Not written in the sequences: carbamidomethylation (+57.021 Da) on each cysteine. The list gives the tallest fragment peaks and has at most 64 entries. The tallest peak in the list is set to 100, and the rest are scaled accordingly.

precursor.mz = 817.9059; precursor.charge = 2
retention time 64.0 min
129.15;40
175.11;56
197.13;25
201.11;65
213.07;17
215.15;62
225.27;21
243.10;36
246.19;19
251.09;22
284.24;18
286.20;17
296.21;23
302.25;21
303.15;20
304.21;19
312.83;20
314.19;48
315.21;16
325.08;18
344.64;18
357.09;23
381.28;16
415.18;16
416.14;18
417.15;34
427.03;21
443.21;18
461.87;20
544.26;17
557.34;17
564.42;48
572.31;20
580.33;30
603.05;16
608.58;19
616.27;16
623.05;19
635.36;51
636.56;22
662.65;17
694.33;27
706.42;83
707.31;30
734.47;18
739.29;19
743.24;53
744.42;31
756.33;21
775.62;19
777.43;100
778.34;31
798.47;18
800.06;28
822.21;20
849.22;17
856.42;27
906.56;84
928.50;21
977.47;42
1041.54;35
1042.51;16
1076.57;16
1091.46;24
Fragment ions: 175.11 -> y1 +R; 304.21 -> y2 +E; 417.15 -> y3 +I; 564.42 -> y4 +F; 635.36 -> y5 +A; 706.42 -> y6 +A; 777.43 -> y7 +A; 906.56 -> y8 +E; 977.47 -> y9 +A; 1091.46 -> y10 +N; 243.10 -> b2 +EL; 314.19 -> b3 +A; 443.21 -> b4 +E; 544.26 -> b5 +T; 296.21 -> b3-H2O; 215.15 -> a2; 415.18 -> a4; 286.20 -> a3 or y2-H2O; 707.31 -> y6 M+1; 778.34 -> y7 M+1
Interpretation: ELAETNAEAAAFIER [0.99]
Modified residues: none
Chemical formula: C70H111N19O26
Precursor mass error: +1.5 ppm
Residues the ladder does not order: E1-L2

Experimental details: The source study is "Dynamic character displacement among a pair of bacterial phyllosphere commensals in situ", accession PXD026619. The study's record names Rhizobium sp. Leaf68 and Sphingomonas sp. Leaf257. The digestion used trypsin. Setup: Orbitrap Fusion, HCD. Fragment masses are of low resolution, good to about 0.5 m/z.